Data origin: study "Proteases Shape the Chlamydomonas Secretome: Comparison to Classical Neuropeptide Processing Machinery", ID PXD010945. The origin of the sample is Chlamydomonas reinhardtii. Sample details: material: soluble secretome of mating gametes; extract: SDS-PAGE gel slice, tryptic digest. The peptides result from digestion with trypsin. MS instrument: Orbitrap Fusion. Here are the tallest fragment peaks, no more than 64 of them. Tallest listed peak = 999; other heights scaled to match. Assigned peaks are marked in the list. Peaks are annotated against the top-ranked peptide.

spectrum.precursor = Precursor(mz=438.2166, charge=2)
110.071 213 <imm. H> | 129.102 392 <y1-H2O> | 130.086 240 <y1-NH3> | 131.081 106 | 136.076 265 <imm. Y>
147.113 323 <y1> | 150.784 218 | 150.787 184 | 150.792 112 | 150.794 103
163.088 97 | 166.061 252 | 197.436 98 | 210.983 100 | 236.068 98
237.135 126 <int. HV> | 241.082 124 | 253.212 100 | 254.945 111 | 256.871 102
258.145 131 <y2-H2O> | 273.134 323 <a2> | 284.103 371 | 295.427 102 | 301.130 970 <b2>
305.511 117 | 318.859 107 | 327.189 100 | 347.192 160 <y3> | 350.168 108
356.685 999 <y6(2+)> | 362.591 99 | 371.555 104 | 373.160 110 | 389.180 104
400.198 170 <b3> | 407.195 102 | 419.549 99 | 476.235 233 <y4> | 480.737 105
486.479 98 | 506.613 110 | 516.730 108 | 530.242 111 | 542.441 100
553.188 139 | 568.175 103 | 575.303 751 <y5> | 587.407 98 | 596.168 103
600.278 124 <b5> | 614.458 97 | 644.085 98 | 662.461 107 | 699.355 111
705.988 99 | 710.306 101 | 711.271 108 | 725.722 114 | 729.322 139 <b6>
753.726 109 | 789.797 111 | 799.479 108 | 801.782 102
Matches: {"YHVEAEK": 0.99}
PTMs: none
Calculated monoisotopic mass: 874.4185 Da
Bond coverage: 6 of 6
Protein match: SKP1-like protein (CHLRE_12g501200v5, A8IJ79)
Position in protein: 60-66
Protein's organism: Chlamydomonas reinhardtii
Observed mass: 874.419 Da